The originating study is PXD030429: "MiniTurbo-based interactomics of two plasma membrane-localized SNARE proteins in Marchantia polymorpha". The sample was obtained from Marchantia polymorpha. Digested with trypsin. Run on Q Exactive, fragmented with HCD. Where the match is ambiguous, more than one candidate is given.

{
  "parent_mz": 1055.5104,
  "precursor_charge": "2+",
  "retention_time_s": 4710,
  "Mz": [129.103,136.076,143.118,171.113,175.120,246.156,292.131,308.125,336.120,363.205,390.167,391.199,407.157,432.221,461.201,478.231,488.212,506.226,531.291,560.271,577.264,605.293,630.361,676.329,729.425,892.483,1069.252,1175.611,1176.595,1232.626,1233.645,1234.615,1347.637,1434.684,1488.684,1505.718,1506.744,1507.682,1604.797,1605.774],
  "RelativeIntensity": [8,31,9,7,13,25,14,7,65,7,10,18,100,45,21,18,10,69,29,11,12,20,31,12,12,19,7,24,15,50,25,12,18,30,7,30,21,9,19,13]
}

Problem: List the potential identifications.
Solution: DGYAVVASDGPGEYVVVGEAR [confident]

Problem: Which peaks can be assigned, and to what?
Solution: 136.08 -> imm(Y), 143.12 -> internal AV-CO, 171.11 -> internal AV, 175.12 -> y1, 246.16 -> y2, 292.13 -> internal GYA, 308.13 -> a3, 336.12 -> b3, 391.20 -> internal GYAV, 407.16 -> b4, 432.22 -> y4, 478.23 -> a5, 488.21 -> b5-H2O, 506.23 -> b5, 531.29 -> y5, 605.29 -> b6, 630.36 -> y6, 676.33 -> b7, 729.43 -> y7, 892.48 -> y8, 1175.61 -> y11, 1232.63 -> y12, 1347.64 -> y13, 1434.68 -> y14, 1488.68 -> y15-NH3, 1505.72 -> y15, 1604.80 -> y16

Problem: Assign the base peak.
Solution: That peak, m/z 407.157, is b4: the first 4 residues (DGYA), charge 1+.